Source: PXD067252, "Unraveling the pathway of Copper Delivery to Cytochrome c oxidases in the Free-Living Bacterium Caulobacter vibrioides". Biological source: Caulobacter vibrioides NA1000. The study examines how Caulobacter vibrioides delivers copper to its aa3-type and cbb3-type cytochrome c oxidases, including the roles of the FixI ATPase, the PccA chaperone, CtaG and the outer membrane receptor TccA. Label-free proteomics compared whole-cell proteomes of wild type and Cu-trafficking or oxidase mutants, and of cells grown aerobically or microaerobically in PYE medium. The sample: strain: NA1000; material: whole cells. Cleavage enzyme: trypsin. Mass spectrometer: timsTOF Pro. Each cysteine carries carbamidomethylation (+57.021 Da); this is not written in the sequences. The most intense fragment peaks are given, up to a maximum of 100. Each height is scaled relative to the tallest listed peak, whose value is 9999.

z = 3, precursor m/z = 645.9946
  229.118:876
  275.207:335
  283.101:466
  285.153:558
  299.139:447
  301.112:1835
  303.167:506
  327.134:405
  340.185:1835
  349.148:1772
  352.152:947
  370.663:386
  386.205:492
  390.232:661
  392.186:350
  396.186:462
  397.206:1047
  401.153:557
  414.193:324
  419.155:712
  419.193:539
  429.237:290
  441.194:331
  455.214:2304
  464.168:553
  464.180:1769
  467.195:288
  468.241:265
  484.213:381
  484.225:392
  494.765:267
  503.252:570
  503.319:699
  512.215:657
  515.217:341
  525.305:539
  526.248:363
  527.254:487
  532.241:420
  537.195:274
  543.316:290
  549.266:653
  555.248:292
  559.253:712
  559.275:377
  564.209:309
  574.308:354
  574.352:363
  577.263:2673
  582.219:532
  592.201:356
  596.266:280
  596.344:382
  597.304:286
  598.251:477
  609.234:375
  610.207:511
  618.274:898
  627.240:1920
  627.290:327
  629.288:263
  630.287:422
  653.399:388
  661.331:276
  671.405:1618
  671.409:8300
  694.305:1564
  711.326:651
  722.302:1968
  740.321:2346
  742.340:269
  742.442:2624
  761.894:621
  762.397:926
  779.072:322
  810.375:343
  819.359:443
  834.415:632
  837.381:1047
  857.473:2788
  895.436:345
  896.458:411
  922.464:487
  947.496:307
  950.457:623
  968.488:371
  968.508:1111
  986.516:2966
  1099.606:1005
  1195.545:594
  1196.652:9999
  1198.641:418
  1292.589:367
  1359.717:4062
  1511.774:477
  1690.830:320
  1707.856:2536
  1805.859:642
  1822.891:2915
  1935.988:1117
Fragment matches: b2+ = 229.118, y2+ = 275.207, YY-CO internal = 299.139, DGQ internal = 301.112, YY internal = 327.134, PIE internal = 340.185, GQY internal = 349.148, a4+ = 386.205, y3+ = 390.232, b4-H2O+ = 396.186, PALD internal = 397.206, b4+ = 414.193, y8++ = 429.237, PIED internal = 455.214, DGQY internal = 464.180, YPIE internal = 503.252, y4+ = 503.319, GQYY internal = 512.215, PALDK internal = 525.305, PIEDA internal = 526.248, a5+ = 549.266, b5-H2O+ = 559.253, y5+ = 574.352, b5+ = 577.263, y6-H2O+ = 653.399, y6+ = 671.409, b6-H2O+ = 722.302, b6+ = 740.321, y7+ = 742.442, y13++ = 761.894, y13++ M+1 = 762.397, b7-H2O+ = 819.359, b7+ = 837.381, y8+ = 857.473, b16++ = 895.436, a8+ = 922.464, b8+ = 950.457, precursor++ = 968.488, y9-H2O+ = 968.508, y9+ = 986.516, y10+ = 1099.606, y11+ = 1196.652, y12+ = 1359.717, y15-NH3+ = 1690.830, y15+ = 1707.856, y16-NH3+ = 1805.859, y16+ = 1822.891
Best candidate: IDGQYYPIEDAPALDKK - very high, 99%
PTMs: none
Calculated monoisotopic mass: 1934.9626 Da
Share of listed intensity explained: 72%
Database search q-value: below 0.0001
Species: Caulobacter vibrioides
Stretches of unproven order: G3-Q4